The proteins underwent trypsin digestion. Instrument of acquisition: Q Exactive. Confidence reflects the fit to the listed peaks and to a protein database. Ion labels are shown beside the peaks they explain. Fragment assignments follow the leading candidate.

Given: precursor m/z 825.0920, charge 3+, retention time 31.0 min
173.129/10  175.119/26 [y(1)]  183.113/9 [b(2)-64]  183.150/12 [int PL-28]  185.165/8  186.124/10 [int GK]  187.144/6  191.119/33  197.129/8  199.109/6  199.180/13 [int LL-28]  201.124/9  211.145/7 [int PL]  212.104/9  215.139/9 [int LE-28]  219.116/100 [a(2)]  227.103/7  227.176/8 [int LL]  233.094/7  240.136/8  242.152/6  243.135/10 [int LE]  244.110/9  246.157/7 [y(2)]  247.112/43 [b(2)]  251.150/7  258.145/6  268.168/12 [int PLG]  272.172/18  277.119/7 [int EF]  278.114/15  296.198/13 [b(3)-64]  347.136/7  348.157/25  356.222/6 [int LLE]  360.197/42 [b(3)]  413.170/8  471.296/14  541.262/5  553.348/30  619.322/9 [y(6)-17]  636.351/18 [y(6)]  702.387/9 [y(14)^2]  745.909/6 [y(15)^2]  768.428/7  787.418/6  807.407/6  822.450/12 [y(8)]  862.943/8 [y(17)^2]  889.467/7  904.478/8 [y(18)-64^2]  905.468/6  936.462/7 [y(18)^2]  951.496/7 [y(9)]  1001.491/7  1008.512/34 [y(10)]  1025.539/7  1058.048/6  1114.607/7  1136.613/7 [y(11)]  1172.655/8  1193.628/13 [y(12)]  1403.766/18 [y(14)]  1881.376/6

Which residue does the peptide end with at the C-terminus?
Arginine, written R.

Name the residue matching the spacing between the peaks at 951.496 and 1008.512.
The gap comes to 57.016. The residue that fits is glycine (G), residue mass 57.021.

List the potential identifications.
M[+15.9949]VLLEFSM[+15.9949]SPLGKGESVGAYVAR
Confidence: 0.99
Next best: none

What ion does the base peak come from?
It is a(2) at m/z 219.116: the first 2 residues (MV), charge 1+, minus CO.

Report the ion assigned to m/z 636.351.
m/z 636.351 is y(6): the last 6 residues (GAYVAR), charge 1+.

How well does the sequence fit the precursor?
Computed m/z 825.0870, giving +6.0 ppm error.